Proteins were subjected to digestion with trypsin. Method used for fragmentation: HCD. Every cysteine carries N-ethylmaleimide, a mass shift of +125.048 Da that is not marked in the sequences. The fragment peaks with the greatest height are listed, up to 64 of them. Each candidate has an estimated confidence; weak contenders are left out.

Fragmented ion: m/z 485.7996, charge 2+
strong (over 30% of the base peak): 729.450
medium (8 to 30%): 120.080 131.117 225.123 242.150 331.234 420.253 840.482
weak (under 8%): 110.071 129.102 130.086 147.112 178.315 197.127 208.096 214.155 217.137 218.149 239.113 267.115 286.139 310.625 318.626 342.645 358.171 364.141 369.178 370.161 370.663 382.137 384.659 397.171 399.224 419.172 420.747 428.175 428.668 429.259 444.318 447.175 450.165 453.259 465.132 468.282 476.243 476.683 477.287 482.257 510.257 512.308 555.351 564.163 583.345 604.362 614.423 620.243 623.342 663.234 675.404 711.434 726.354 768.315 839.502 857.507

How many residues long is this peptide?
A total of 9 residues.

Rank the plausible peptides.
LQDGILLAK 0.99

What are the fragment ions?
129.102 -> y1-H2O | 130.086 -> y1-NH3 | 147.112 -> y1 | 214.155 -> a2 | 218.149 -> y2 | 225.123 -> b2-NH3 | 242.150 -> b2 | 286.139 -> int. DGI | 331.234 -> y3 | 397.171 -> b4-NH3 | 399.224 -> int. DGIL | 420.253 -> y8-H2O++ | 420.747 -> y8-NH3++ | 429.259 -> y8++ | 444.318 -> y4 | 477.287 -> precursor-NH3++ | 510.257 -> b5-NH3 | 614.423 -> y6 | 623.342 -> b6-NH3 | 711.434 -> y7-H2O | 729.450 -> y7 | 839.502 -> y8-H2O | 840.482 -> y8-NH3 | 857.507 -> y8

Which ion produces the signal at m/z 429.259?
The m/z 429.259 peak is y8++, meaning the last 8 residues (QDGILLAK), charge 2+.

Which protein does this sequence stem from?
DNA-directed RNA polymerase II subunit RPB3 (FGENESH: predicted gene_8.433, A0A0K3CJ91, Rhodotorula toruloides), residues 156 to 164 (shared; other genes: 3).